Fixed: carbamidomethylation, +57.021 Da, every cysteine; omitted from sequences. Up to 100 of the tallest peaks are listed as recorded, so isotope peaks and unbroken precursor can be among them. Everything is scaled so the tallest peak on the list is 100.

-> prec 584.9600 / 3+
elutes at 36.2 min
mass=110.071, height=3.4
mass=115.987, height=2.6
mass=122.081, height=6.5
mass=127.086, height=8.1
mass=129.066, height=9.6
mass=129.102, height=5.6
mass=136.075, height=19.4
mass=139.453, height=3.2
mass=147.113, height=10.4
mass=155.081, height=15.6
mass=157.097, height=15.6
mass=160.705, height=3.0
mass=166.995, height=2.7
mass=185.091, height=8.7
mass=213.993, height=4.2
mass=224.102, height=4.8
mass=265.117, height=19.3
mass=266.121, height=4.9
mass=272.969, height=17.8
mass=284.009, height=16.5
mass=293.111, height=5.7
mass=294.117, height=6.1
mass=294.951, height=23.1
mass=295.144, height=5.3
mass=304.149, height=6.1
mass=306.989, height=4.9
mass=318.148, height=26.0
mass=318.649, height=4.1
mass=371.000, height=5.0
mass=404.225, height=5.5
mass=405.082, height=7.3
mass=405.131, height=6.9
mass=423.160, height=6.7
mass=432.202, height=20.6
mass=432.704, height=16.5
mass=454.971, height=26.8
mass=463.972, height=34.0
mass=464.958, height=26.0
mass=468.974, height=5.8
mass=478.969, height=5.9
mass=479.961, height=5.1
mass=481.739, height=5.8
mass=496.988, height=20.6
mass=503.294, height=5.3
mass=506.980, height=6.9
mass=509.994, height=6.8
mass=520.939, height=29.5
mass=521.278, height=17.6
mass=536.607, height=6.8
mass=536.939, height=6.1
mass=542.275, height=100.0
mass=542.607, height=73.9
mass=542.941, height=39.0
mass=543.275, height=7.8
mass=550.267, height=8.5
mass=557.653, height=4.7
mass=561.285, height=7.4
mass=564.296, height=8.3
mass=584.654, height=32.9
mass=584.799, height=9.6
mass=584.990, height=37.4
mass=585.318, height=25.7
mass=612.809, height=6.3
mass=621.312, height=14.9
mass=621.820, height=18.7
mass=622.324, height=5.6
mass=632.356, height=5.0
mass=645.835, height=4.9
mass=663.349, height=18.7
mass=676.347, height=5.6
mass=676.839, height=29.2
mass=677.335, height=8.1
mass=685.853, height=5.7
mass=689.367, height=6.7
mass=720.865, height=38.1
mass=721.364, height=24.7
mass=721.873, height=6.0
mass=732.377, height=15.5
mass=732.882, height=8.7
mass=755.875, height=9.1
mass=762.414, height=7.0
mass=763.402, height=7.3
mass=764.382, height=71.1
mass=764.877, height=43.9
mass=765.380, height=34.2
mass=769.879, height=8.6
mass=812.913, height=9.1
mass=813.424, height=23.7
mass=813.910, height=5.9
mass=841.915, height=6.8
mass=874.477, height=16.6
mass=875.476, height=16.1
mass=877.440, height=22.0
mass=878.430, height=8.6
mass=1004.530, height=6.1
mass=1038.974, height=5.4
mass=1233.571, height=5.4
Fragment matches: y1 +K 147.113 | y4 +M[Oxidation]QQ 550.267 | y5 +L 663.349 | y6 +V 762.414 | y7 +D 877.440 | y9(2+) +HL 564.296 | y11(2+) +GG 621.312 | y13(2+) +AQ 720.865 | y14(2+) +S 764.382 | y15(2+) +P 812.913 | y15(3+) 542.275 | y16(3+) +G 561.285 | b2 +AG 129.066 | y1-H2O 129.102 | y11-NH3(2+) 612.809 | y12-H2O(2+) 676.347 | y12-NH3(2+) 676.839 | y14-NH3(2+) 755.875 | H immonium 110.071 | y15(3+)+i 542.607 | y15(3+)+2i 542.941 | y15(3+)+3i 543.275 | y12-NH3(2+)+i 677.335 | y13(2+)+i 721.364 | y14(2+)+i 764.877 | y14(2+)+2i 765.380
Proposed peptide: AGPSAQGGHLDVLM[Oxidation]QQK, 0.99
Formula: C73H121N23O25S | Precursor mass error: -2.4 ppm | Cleavages seen: 11 of 16 | Protein: Mastermind-like protein 2 (MAML2, Q8IZL2) | Residues: 517-533 | Organism: Homo sapiens | Measured neutral mass: 1751.858 Da | Order not fixed by the main ion series: A5-Q6, H9-L10, M14-Q16

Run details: This one is from Homo sapiens. The peptides result from digestion with trypsin. MS/MS fragmentation: HCD.